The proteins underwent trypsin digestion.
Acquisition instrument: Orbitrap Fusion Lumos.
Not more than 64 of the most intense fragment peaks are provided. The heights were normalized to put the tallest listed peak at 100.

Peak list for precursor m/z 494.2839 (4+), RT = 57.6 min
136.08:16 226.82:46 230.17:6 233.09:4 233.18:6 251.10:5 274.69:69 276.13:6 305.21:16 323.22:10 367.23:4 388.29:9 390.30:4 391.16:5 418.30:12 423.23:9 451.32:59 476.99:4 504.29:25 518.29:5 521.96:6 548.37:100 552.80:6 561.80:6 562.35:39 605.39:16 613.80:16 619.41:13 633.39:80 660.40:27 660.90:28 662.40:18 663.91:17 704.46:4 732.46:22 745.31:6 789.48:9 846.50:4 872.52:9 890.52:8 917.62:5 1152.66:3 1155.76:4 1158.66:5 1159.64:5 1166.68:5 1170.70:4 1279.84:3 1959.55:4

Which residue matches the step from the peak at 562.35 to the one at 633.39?
Gap 71.04: alanine (A), residue mass 71.04.

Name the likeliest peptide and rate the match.
(tmtpro)-LSGAVGTYSSQAPK(tmtpro) (99%)

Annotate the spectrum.
451.32 y1, 548.37 y2, 274.69 y2++, 619.41 y3, 418.30 b1, 562.35 b3, 633.39 b4, 732.46 b5, 789.48 b6, 890.52 b7, 872.52 b7-H2O, 390.30 a1, 605.39 a4, 704.46 a5, 233.09 YS-H2O internal, 251.10 YS internal, 136.08 Imm-Y, 305.21 tag ion

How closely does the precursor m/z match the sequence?
Taking 494.2842 as the calculated m/z, the error equals -0.7 ppm.

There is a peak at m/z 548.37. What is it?
The signal at m/z 548.37 is annotated y2: the last 2 residues (PK), charge 1+.

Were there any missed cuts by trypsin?
It has none.